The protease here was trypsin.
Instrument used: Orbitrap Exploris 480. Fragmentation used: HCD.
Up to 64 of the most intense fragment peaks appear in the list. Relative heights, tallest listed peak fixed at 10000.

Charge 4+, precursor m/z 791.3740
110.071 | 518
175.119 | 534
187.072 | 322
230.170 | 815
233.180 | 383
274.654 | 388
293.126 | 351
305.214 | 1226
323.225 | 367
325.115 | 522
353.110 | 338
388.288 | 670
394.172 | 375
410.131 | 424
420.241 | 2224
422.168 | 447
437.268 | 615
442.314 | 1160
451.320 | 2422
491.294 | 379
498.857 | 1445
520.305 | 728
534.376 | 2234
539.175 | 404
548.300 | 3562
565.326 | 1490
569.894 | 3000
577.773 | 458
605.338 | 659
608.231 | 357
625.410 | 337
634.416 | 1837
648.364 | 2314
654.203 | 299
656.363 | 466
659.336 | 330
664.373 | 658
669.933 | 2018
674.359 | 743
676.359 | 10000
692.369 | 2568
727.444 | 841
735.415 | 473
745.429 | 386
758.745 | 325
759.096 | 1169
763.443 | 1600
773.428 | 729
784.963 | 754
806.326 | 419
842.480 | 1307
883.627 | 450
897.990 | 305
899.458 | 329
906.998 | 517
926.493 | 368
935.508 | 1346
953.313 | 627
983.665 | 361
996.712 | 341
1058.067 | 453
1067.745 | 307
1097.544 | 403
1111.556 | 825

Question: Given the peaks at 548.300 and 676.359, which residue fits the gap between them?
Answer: The two peaks differ by 128.059; this matches glutamine (Q), residue mass 128.059.

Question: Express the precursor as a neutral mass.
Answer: 3161.467 Da. Working: subtract the proton mass 1.00728 from the m/z, then multiply by 4.

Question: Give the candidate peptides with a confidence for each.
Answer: [TMTpro]-DQQPS[Phospho]GS[Phospho]EGEDDDAEAALK[TMTpro]K[TMTpro]
Probability correct: 99%
Competing matches: nothing close

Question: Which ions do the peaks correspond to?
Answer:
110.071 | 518 ?
175.119 | 534 ?
187.072 | 322 internal EG
230.170 | 815 ?
233.180 | 383 ?
274.654 | 388 ?
293.126 | 351 ?
305.214 | 1226 tag ion
323.225 | 367 ?
325.115 | 522 ?
353.110 | 338 ?
388.288 | 670 ?
394.172 | 375 ?
410.131 | 424 ?
420.241 | 2224 b1
422.168 | 447 ?
437.268 | 615 ?
442.314 | 1160 y2 2+
451.320 | 2422 y1
491.294 | 379 ?
498.857 | 1445 y3 2+
520.305 | 728 a2
534.376 | 2234 y4 2+
539.175 | 404 ?
548.300 | 3562 b2
565.326 | 1490 ?
569.894 | 3000 y5 2+
577.773 | 458 ?
605.338 | 659 ?
608.231 | 357 ?
625.410 | 337 y6-H2O 2+
634.416 | 1837 y6 2+
648.364 | 2314 a3
654.203 | 299 ?
656.363 | 466 ?
659.336 | 330 b3-NH3
664.373 | 658 ?
669.933 | 2018 y7 2+
674.359 | 743 ?
676.359 | 10000 b3
692.369 | 2568 ?
727.444 | 841 y8 2+
735.415 | 473 ?
745.429 | 386 ?
758.745 | 325 ?
759.096 | 1169 ?
763.443 | 1600 ?
773.428 | 729 ?
784.963 | 754 y9 2+
806.326 | 419 ?
842.480 | 1307 y10 2+
883.627 | 450 y2
897.990 | 305 y11-H2O 2+
899.458 | 329 b6-H3PO4
906.998 | 517 y11 2+
926.493 | 368 y12-H2O 2+
935.508 | 1346 y12 2+
953.313 | 627 ?
983.665 | 361 ?
996.712 | 341 y3
1058.067 | 453 ?
1067.745 | 307 y4
1097.544 | 403 ?
1111.556 | 825 ?

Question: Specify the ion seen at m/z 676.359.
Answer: The signal at m/z 676.359 corresponds to b3, namely the first 3 residues (DQQ), charge 1+.

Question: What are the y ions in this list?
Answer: y1, y2, y3, y4, y5, y6, y7, y8, y9, y10, y11 and y12.

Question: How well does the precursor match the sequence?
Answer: Calculation gives m/z 791.3729, hence an error of +1.4 ppm.

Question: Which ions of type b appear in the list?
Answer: b1, b2 and b3.